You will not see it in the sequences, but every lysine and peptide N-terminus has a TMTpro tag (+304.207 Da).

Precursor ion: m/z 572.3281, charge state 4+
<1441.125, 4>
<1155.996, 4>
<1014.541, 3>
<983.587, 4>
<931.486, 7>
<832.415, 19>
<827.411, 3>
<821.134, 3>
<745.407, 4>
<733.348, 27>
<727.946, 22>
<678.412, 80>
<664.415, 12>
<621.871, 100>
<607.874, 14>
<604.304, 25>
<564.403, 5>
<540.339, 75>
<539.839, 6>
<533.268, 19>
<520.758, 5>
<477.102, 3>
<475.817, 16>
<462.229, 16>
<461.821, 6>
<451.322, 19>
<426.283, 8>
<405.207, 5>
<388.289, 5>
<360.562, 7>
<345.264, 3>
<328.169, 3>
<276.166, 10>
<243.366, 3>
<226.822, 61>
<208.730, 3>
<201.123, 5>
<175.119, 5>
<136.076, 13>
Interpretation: KNVEYLVVEAAGETR
ID confidence: 99%
PTMs: only the fixed ones; Error: -1.9 ppm; Backbone bonds with an ion: 13 of 14; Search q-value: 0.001; Neutral mass: 2285.283 Da
Peak annotations: 175.119 is y1, 276.166 is y2, 405.207 is y3, 462.229 is y4, 533.268 is y5, 604.304 is y6, 733.348 is y7, 832.415 is y8, 931.486 is y9, 426.283 is b2^2+, 475.817 is b3^2+, 540.339 is b4^2+, 621.871 is b5^2+, 678.412 is b6^2+, 727.946 is b7^2+, 136.076 is immonium Y

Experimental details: Enzyme used for proteolysis: trypsin. Acquired on Orbitrap Fusion Lumos.